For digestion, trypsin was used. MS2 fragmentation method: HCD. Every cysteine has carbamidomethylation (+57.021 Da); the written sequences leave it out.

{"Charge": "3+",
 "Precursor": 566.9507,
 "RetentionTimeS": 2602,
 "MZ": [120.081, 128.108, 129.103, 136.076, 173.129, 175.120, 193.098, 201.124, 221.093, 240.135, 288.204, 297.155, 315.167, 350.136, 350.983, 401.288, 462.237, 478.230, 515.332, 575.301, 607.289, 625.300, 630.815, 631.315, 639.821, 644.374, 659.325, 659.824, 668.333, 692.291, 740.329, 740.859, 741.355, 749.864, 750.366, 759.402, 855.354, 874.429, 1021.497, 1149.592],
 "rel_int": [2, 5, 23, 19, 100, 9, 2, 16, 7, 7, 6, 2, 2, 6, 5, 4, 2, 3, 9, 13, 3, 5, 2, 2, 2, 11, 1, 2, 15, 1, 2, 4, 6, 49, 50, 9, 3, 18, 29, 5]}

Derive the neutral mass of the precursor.
The m/z less the proton mass (1.00728), all multiplied by 3, is 1697.830 Da.

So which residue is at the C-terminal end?
It is arginine (R).

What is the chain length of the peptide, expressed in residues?
Residue count: 14.

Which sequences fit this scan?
{"SIYGEKFDDENLIR": "confident"}

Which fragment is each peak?
120.081 is imm F; 136.076 is imm Y; 173.129 is a2+; 175.120 is y1+; 193.098 is YG-CO internal; 201.124 is b2+; 221.093 is YG internal; 288.204 is y2+; 297.155 is GEK-H2O internal; 315.167 is GEK internal; 350.136 is YGE internal; 401.288 is y3+; 462.237 is GEKF internal; 478.230 is YGEK internal; 515.332 is y4+; 575.301 is y9++; 630.815 is y10-H2O++; 631.315 is y10-H2O++ iso1; 639.821 is y10++; 644.374 is y5+; 659.325 is y11-H2O++; 659.824 is y11-NH3++; 668.333 is y11++; 740.859 is y12-H2O++; 741.355 is y12-NH3++; 749.864 is y12++; 750.366 is y12++ iso1; 759.402 is y6+; 874.429 is y7+; 1021.497 is y8+; 1149.592 is y9+

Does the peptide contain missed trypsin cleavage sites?
The enzyme failed to cut after K6, giving a count of 1.

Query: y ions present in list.
y1, y2, y3, y4, y5, y6, y7, y8, y9, y10, y11 and y12.

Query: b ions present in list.
b2.